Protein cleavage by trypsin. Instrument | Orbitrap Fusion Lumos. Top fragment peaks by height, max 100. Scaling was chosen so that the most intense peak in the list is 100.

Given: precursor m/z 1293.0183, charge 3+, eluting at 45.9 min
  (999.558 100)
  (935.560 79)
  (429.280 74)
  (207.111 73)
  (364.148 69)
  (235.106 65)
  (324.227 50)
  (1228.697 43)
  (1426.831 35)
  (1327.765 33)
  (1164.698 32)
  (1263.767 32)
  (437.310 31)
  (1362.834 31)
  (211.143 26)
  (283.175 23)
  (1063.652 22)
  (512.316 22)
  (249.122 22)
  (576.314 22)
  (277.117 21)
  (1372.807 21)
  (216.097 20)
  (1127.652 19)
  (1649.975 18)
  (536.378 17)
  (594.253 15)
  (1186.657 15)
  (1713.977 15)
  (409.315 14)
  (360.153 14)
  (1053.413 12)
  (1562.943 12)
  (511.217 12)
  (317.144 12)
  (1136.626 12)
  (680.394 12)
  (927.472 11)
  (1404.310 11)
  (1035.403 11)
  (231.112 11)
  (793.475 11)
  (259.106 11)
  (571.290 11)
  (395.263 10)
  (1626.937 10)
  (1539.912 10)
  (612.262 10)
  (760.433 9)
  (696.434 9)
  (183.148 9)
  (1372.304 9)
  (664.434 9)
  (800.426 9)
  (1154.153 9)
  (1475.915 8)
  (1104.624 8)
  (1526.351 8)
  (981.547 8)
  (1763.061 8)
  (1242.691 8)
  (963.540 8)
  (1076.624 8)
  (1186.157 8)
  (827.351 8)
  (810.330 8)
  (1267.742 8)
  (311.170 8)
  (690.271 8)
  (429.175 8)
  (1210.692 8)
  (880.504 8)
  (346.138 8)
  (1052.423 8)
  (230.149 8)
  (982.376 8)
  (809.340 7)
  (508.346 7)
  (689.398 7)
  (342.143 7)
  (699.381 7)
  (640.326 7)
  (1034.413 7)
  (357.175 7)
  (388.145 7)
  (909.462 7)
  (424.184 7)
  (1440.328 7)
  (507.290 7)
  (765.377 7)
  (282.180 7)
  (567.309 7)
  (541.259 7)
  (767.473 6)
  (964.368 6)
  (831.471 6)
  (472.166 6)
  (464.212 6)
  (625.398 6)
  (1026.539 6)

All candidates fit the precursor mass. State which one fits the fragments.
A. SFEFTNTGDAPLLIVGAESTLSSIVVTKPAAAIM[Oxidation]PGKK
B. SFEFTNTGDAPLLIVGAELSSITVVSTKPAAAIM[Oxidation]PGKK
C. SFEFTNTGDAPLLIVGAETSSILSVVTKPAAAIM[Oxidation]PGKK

Choice A (SFEFTNTGDAPLLIVGAESTLSSIVVTKPAAAIM[Oxidation]PGKK). Series b and y, matched ions: 22 for A, 17 for B and 20 for C.

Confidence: 99%
Assigned peaks: 999.558 y10; 935.560 y10-CH4SO; 429.280 y4; 207.111 a2; 364.148 b3; 235.106 b2; 324.227 PLL internal; 1228.697 y12; 1426.831 y14; 1327.765 y13; 1164.698 y12-CH4SO; 1263.767 y13-CH4SO; 437.310 PLLI internal; 1362.834 y14-CH4SO; 211.143 PL internal; 283.175 PGK internal; 1063.652 y11-CH4SO; 512.316 y5-CH4SO; 249.122 FT internal; 576.314 y5; 277.117 FE internal; 1372.807 y28-CH4SO(2+)+i; 216.097 TN internal; 1127.652 y11; 1649.975 y17-CH4SO; 536.378 PLLIV internal; 594.253 b5-H2O; 1186.657 y24(2+)+i; 1713.977 y17; 1053.413 b10-NH3; 1562.943 y16-CH4SO; 511.217 b4; 317.144 TNT internal; 1136.626 y23(2+); 1404.310 y28(2+); 231.112 FT-H2O internal; 259.106 FE-H2O internal; 571.290 PAAAIM[Oxidation] internal; 395.263 APLL internal; 1626.937 y16; 1539.912 y15; 612.262 b5; 760.433 y7; 696.434 y7-CH4SO; 183.148 PL-CO internal; 1372.304 y28-CH4SO(2+); 1154.153 y24-CH4SO(2+); 1475.915 y15-CH4SO; 1104.624 y23-CH4SO(2+); 1763.061 y18-CH4SO; 1242.691 y25(2+); 1186.157 y24(2+); 827.351 b7; 810.330 b7-NH3; 311.170 PAAA internal; 1210.692 y12-H2O; 346.138 b3-H2O; 1052.423 b10-H2O; 230.149 TK internal; 982.376 b9-NH3; 809.340 b7-H2O; 689.398 y6; 357.175 VGAE internal; 388.145 NTGD internal; 424.184 FEF internal; 282.180 APL internal; 767.473 y8-CH4SO; 831.471 y8; 464.212 FTNT internal; 625.398 y6-CH4SO